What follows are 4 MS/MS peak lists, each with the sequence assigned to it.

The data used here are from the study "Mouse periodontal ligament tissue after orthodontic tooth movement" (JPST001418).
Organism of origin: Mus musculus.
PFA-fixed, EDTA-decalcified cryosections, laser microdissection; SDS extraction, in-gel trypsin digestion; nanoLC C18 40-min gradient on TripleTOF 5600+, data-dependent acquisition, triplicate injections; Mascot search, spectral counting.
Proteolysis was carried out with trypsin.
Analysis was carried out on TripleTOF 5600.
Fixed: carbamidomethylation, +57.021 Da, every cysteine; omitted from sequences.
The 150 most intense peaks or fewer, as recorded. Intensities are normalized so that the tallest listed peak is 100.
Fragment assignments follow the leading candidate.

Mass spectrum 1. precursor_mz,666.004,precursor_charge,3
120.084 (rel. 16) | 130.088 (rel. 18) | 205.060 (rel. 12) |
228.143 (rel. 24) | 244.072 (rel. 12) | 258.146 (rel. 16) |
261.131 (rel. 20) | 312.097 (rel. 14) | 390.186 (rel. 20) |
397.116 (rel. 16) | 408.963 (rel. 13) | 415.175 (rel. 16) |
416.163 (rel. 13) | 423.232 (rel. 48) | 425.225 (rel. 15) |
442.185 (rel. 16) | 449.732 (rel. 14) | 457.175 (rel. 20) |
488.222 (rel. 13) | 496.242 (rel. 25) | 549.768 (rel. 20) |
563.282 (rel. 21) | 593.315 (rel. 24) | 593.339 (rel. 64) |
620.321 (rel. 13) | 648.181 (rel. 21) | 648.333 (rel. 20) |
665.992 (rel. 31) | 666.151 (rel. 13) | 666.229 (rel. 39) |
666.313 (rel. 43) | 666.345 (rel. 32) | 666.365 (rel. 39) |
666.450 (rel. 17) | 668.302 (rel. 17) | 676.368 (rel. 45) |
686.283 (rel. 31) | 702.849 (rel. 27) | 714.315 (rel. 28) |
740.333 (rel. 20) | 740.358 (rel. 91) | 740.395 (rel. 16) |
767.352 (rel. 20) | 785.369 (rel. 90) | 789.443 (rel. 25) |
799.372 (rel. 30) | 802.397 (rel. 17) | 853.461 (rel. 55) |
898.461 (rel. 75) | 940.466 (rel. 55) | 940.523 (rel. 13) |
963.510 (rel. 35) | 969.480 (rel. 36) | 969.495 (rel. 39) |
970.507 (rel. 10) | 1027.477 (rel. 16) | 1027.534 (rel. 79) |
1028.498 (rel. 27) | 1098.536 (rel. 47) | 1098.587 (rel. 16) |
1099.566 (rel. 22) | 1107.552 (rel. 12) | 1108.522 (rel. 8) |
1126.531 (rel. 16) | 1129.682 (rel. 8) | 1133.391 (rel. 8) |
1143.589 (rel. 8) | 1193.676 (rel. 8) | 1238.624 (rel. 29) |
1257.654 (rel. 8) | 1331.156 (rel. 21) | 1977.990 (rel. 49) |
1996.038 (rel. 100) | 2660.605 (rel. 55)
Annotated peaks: 423.232 y(3), 593.339 y(5), 740.358 y(6), 853.461 y(7), 940.466 y(8), 1027.534 y(9), 1098.536 y(10), 549.768 y(10)++, 785.369 b(8), 898.461 b(9), 969.495 b(10), 130.088 y(1)-NH3, 258.146 y(2)-H2O, 676.368 y(6)-CH4SO, 496.242 b(5)-H2O, 767.352 b(8)-H2O, 1238.624 b(13)-H2O, 120.084 F immonium
Proposed sequence: VPSTEAEALASSLM[Oxidation]GLFEK (90%)
Organism: Mus musculus

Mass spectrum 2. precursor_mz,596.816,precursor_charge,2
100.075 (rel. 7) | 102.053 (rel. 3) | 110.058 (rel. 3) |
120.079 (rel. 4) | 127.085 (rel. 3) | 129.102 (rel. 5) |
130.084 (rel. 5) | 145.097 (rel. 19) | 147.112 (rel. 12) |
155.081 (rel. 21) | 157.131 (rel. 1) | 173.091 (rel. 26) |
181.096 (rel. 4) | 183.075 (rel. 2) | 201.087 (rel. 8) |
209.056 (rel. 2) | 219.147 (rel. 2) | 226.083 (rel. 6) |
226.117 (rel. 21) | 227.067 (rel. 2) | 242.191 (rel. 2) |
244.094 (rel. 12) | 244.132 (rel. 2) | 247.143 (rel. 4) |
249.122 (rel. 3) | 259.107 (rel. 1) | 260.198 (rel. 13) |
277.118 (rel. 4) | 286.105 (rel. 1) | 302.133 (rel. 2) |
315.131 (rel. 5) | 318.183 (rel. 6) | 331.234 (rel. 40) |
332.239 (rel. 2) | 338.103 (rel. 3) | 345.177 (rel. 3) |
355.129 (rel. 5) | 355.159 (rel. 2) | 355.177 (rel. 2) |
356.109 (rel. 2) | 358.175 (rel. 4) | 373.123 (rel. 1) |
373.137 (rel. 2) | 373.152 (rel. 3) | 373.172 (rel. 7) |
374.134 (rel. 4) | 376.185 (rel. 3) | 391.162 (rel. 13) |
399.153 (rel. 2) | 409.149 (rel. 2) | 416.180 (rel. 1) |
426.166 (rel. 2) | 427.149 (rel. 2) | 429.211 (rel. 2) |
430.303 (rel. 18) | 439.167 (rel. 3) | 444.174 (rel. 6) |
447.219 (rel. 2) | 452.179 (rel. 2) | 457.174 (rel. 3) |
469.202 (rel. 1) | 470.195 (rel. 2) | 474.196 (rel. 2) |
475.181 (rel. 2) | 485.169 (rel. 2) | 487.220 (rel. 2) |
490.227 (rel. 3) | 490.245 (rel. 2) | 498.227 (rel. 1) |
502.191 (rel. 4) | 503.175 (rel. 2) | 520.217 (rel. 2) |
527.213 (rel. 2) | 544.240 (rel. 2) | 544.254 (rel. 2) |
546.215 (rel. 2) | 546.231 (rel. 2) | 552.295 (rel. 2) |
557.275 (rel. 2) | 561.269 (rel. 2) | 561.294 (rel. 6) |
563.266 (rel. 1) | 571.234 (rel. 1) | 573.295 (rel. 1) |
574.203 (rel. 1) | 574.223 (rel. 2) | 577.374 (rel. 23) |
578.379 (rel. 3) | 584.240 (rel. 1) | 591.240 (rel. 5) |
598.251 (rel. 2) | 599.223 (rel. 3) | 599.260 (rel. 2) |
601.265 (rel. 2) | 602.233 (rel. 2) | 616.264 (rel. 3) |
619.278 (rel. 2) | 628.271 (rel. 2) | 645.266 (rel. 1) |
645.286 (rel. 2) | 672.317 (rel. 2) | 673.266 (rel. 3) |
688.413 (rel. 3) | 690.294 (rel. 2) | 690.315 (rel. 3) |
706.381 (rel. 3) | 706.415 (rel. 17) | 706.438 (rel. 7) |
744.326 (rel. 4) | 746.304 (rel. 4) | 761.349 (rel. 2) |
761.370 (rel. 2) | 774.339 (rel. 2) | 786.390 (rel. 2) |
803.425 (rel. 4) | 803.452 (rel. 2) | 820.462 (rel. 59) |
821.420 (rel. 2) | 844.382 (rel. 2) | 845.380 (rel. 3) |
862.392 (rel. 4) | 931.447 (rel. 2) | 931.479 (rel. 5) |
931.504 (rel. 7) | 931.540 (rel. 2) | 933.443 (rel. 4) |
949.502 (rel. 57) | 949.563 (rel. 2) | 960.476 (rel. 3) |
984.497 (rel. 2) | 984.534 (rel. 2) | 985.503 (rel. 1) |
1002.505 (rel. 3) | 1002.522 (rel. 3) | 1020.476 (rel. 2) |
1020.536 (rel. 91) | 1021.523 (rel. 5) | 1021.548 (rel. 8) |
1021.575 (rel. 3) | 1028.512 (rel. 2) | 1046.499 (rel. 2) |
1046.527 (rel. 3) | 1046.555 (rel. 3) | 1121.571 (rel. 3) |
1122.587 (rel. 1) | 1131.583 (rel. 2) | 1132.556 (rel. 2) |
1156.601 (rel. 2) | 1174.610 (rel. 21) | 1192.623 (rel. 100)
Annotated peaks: 147.112 y(1), 260.198 y(2), 331.234 y(3), 430.303 y(4), 577.374 y(5), 706.415 y(6), 820.462 y(7), 949.502 y(8), 1020.536 y(9), 1121.571 y(10), 561.294 y(10)++, 173.091 b(2), 244.132 b(3), 373.172 b(4), 487.220 b(5), 616.264 b(6), 862.392 b(8), 933.443 b(9), 1046.527 b(10), 129.102 y(1)-H2O, 130.084 y(1)-NH3, 688.413 y(6)-H2O, 803.425 y(7)-NH3, 931.479 y(8)-H2O, 1002.522 y(9)-H2O, 552.295 y(10)-H2O++, 155.081 b(2)-H2O, 226.117 b(3)-H2O, 355.159 b(4)-H2O, 469.202 b(5)-H2O, 470.195 b(5)-NH3, 599.223 b(6)-NH3, 746.304 b(7)-NH3, 844.382 b(8)-H2O, 845.380 b(8)-NH3, 1028.512 b(10)-H2O, 145.097 a(2), 345.177 a(4), 1192.623 precursor, 183.075 int(AE-H2O), 201.087 int(AE), 219.147 int(FV-CO), 226.083 int(EN-H2O), 244.094 int(EN), 247.143 int(FV), 249.122 int(EF-CO), 259.107 int(EF-H2O), 277.118 int(EF), 302.133 int(TAE), 315.131 int(AEN), 318.183 int(FVA), 358.175 int(EFV-H2O), 373.137 int(ENE), 373.152 int(NEF-H2O), 376.185 int(EFV), 391.162 int(NEF), 416.180 int(TAEN), 444.174 int(AENE), 490.227 int(NEFV), 120.079 F immonium, 332.239 y(3) isotope, 578.379 y(5) isotope, 1021.548 y(9) isotope
Proposed sequence: ATAENEFVALK (99%)

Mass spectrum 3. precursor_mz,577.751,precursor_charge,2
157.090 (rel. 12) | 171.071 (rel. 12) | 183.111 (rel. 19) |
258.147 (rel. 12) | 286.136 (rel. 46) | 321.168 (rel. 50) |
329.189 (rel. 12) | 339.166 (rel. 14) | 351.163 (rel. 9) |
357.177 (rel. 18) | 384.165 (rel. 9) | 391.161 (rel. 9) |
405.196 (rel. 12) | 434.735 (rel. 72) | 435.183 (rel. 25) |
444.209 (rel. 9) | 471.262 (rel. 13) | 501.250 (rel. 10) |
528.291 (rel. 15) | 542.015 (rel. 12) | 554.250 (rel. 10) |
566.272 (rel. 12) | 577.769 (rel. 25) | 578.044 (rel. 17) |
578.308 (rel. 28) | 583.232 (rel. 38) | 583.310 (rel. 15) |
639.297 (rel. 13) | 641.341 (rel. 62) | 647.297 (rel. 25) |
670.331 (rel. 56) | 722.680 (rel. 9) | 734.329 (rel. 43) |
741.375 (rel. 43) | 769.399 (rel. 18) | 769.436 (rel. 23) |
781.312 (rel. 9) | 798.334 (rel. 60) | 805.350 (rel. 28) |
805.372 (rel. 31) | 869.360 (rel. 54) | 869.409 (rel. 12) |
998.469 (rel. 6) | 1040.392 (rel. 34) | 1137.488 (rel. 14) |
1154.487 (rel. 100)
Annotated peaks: 583.232 y(4), 869.360 y(7), 435.183 y(7)++, 286.136 b(3), 357.177 b(4), 444.209 b(5), 647.297 y(5)-CH4SO, 734.329 y(6)-CH4SO, 339.166 b(4)-H2O, 258.147 a(3), 1154.487 precursor
Proposed sequence: GDIASQNM[Oxidation]M[Oxidation]R (90%)
Organism: Mus musculus

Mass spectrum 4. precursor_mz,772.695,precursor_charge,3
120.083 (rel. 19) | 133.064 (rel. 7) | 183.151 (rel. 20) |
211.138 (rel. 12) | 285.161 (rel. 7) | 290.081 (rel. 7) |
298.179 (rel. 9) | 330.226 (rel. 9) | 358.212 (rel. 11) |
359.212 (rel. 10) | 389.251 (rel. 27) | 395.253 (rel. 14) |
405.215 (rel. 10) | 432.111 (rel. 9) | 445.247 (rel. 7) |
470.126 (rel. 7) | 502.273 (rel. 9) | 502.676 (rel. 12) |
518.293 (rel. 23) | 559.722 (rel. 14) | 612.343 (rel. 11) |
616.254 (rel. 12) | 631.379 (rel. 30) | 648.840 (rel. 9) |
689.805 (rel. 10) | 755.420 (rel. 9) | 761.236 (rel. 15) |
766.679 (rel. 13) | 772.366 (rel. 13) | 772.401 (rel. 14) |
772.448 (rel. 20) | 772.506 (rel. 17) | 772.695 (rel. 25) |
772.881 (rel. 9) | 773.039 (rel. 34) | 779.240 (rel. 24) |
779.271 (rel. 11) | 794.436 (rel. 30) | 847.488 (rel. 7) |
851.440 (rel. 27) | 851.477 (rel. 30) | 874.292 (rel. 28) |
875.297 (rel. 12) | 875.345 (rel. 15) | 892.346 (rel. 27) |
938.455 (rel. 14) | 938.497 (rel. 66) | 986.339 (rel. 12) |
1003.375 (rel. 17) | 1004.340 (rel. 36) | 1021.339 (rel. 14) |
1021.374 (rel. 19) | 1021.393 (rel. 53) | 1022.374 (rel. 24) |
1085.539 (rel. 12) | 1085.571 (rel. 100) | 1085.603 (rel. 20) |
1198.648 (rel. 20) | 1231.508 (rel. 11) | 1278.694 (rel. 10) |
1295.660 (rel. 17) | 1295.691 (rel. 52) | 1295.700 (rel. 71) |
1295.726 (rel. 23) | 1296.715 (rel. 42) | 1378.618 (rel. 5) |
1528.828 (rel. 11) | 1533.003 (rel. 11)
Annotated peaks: 389.251 y(3), 518.293 y(4), 631.379 y(5), 794.436 y(6), 938.497 y(8), 1085.571 y(9), 1198.648 y(10), 1295.700 y(11), 779.240 b(6), 1021.374 b(8), 1231.508 b(10), 761.236 b(6)-H2O, 1003.375 b(8)-H2O, 1004.340 b(8)-NH3, 772.695 precursor+++, 290.081 int(CE), 358.212 int(PLF), 405.215 int(LFSG), 445.247 int(PLFS), 120.083 F immonium, 1022.374 b(8) isotope
Proposed sequence: QCCESNLEPLFSGYIETLR (99%)